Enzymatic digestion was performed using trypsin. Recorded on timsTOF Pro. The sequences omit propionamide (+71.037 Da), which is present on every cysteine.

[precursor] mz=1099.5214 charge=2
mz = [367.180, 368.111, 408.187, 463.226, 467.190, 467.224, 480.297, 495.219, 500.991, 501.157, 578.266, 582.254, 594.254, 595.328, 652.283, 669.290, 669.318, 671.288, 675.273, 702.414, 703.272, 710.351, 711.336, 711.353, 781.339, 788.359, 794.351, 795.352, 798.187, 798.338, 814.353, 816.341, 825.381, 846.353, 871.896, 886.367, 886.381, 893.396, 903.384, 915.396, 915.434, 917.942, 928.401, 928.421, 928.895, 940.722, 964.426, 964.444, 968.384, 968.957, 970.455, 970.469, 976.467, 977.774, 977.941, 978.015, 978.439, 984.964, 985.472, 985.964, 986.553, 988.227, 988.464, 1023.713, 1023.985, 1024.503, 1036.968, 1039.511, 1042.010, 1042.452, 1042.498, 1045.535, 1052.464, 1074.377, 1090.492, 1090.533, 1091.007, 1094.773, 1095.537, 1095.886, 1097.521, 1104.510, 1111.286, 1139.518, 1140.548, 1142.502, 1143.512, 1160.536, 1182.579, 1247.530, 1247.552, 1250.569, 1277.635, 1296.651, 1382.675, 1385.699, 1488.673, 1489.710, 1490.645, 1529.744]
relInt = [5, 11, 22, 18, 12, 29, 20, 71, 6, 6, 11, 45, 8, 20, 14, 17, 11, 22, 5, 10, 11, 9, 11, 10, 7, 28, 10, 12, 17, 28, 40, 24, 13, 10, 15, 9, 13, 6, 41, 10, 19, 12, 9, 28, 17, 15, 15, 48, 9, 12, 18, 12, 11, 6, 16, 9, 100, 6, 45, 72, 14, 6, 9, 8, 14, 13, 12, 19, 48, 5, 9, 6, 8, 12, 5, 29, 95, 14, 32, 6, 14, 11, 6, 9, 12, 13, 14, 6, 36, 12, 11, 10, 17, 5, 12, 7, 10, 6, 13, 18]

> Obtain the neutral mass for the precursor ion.
Using (m/z − 1.00728) × 2, the mass is 2197.028 Da.

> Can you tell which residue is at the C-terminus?
The residue is lysine (K).

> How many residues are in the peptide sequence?
Residue count: 20.

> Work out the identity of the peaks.
480.297 (y4) | 595.328 (y5 +D) | 710.351 (y6 +D) | 1095.537 (y10) | 1182.579 (y11 +S) | 1382.675 (y13 +SL) | 1529.744 (y14 +F) | 985.472 (y18(2+)) | 1042.010 (y19(2+) +L) | 495.219 (b4) | 582.254 (b5 +S) | 669.290 (b6 +S) | 816.341 (b7 +F) | 903.384 (b8 +S) | 1160.536 (b11 +LSG) | 1247.552 (b12 +S) | 1488.673 (b14 +QI) | 928.401 (b17(2+) +DDH) | 977.941 (b18(2+) +V) | 1277.635 (y12-H2O) | 976.467 (y18-H2O(2+)) | 798.338 (b7-H2O) | 1142.502 (b11-H2O) | 467.224 (a4) | 788.359 (a7) | 1090.533 (prec-H2O(2+)) | 1091.007 (prec-NH3(2+)) | 467.190 (int(DDHV)) | 928.895 (b17(2+) 13C) | 1143.512 (b11-H2O 13C)

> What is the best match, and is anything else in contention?
DLHESSFSLSGSQIDDHVPK [high, 98%]

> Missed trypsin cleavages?
It has none.

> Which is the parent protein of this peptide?
Dihydropyrimidinase-related protein 5 (DPYSL5, Q9BPU6), residues 527 to 546.

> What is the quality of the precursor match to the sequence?
The deviation from the calculated m/z of 1099.5216 is -0.2 ppm.